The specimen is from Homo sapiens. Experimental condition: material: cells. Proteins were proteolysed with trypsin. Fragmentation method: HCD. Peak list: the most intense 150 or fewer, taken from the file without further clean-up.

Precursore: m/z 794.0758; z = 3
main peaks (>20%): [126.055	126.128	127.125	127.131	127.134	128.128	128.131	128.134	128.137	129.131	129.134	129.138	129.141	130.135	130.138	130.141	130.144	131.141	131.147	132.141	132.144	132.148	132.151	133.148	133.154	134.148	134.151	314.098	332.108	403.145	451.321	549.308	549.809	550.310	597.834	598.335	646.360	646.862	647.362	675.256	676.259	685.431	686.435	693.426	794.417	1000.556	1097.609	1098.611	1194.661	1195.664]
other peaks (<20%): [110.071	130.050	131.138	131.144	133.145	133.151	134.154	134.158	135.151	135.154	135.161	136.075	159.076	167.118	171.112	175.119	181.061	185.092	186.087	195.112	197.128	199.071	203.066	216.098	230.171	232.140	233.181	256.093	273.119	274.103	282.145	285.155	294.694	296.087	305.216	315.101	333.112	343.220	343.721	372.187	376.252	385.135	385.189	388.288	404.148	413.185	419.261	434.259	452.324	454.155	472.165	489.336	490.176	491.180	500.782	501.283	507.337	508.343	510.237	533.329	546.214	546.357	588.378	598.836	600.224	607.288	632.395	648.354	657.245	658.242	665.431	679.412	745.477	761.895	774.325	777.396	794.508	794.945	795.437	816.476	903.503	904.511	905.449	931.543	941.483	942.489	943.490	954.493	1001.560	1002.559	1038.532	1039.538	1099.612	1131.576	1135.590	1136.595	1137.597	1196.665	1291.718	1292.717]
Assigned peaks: 451.321 -> y1 | 588.378 -> y2 | 294.694 -> y2^2+ | 685.431 -> y3 | 343.220 -> y3^2+ | 816.476 -> y4 | 903.503 -> y5 | 1000.556 -> y6 | 500.782 -> y6^2+ | 1097.609 -> y7 | 549.308 -> y7^2+ | 1194.661 -> y8 | 597.834 -> y8^2+ | 1291.718 -> y9 | 646.360 -> y9^2+ | 332.108 -> b3 | 403.145 -> b4 | 490.176 -> b5 | 675.256 -> b7 | 774.325 -> b8 | 199.071 -> b2-H2O | 314.098 -> b3-H2O | 385.135 -> b4-H2O | 472.165 -> b5-H2O | 600.224 -> b6-H2O | 657.245 -> b7-H2O | 159.076 -> internal AS | 167.118 -> internal PP-CO | 185.092 -> internal PS | 186.087 -> internal QG | 195.112 -> internal PP | 203.066 -> internal SD | 216.098 -> internal SQ | 256.093 -> internal SDA-H2O | 273.119 -> internal SQG | 274.103 -> internal SDA | 282.145 -> internal PPS | 285.155 -> internal QGV | 372.187 -> internal SQGV | 413.185 -> internal PPSM | 510.237 -> internal PPPSM | 607.288 -> internal PPPPSM | 110.071 -> immonium H | 305.216 -> cleaved tag | 126.128 -> reporter | 127.125 -> reporter | 127.131 -> reporter | 127.134 -> reporter | 128.128 -> reporter | 128.131 -> reporter | 128.134 -> reporter | 128.137 -> reporter | 129.131 -> reporter | 129.134 -> reporter | 129.138 -> reporter | 129.141 -> reporter | 130.135 -> reporter | 130.138 -> reporter | 130.141 -> reporter | 130.144 -> reporter | 131.138 -> reporter | 131.141 -> reporter | 131.144 -> reporter | 131.147 -> reporter | 132.141 -> reporter | 132.144 -> reporter | 132.148 -> reporter | 132.151 -> reporter | 133.145 -> reporter | 133.148 -> reporter | 133.151 -> reporter | 133.154 -> reporter | 134.148 -> reporter | 134.151 -> reporter | 134.154 -> reporter | 134.158 -> reporter | 135.151 -> reporter | 135.154 -> reporter | 135.161 -> reporter | 315.101 -> b3-H2O M+1 | 333.112 -> b3 M+1 | 343.721 -> y3^2+ M+1 | 404.148 -> b4 M+1 | 452.324 -> y1 M+1 | 491.180 -> b5 M+1 | 501.283 -> y6^2+ M+1 | 549.809 -> y7^2+ M+1 | 550.310 -> y7^2+ M+2 | 598.335 -> y8^2+ M+1 | 598.836 -> y8^2+ M+2 | 646.862 -> y9^2+ M+1 | 647.362 -> y9^2+ M+2 | 658.242 -> b7-H2O M+1 | 676.259 -> b7 M+1 | 686.435 -> y3 M+1 | 904.511 -> y5 M+1 | 1001.560 -> y6 M+1 | 1002.559 -> y6 M+2 | 1098.611 -> y7 M+1 | 1099.612 -> y7 M+2 | 1195.664 -> y8 M+1 | 1196.665 -> y8 M+2
Candidates, best first: {"[Acetyl]-SSDASQGVITTPPPPSMPHK[TMTpro]": "99%"}
Chemical formula: C97[13C]7H167N25[15N]2O34S | Monoisotopic mass: 2379.2065 Da | Precursor mass error: -0.4 ppm | Explained intensity: 80% | Bond coverage: 14 of 19 | Measured neutral mass: 2379.206 Da | Order not fixed by the main ion series: S1-D3, Q6-G7, I9-T11